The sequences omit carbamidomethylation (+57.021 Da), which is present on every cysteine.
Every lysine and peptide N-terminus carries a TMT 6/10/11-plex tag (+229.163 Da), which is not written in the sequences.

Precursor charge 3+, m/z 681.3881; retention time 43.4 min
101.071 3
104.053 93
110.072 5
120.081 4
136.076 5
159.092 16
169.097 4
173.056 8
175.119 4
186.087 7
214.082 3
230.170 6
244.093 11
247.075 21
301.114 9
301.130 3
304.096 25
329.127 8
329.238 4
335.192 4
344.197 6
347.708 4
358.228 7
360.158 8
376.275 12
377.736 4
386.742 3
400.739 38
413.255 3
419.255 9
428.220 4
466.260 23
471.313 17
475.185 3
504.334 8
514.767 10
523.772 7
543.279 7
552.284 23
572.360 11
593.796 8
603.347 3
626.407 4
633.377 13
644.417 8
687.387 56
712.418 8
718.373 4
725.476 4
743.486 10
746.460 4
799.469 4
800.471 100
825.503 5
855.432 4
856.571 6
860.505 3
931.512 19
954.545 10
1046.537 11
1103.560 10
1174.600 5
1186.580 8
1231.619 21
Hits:
1. TVLTVLPAYHDDVITR 0.90
Modified residues: only the fixed ones
Calculated mass: 2041.1411 Da
Protein match: MBL fold metallo-hydrolase (E8L03_03655, A0ABX6NCK7)
Protein positions: 684-699
Species: Oceanidesulfovibrio marinus
Observed mass: 2041.142 Da
Residues whose order the peaks leave open: T1-T4, P7-Y9, D12-T15
Peaks accounted for: y1 (175.119), y5 (603.347), y6 (718.373), y7 (855.432), y7++ (428.220), y10 (1186.580), y10++ (593.796), b4 (644.417), b5 (743.486), b6 (856.571), b4-H2O (626.407), b5-H2O (725.476), Imm-H (110.072), Imm-Y (136.076), intact tag (230.170)

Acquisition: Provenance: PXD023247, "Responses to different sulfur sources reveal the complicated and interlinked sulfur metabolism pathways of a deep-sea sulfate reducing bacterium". The sample derives from Oceanidesulfovibrio marinus. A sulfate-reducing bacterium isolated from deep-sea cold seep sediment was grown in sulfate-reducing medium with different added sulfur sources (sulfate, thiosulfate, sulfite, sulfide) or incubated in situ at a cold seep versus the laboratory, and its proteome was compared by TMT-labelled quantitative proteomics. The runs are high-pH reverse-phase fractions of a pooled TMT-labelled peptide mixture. Conditions of this sample: run type: fraction series; strain: CS1; material: cells. Enzyme used for proteolysis: trypsin. Tandem mass spectra were obtained on Q Exactive Plus by means of HCD fragmentation.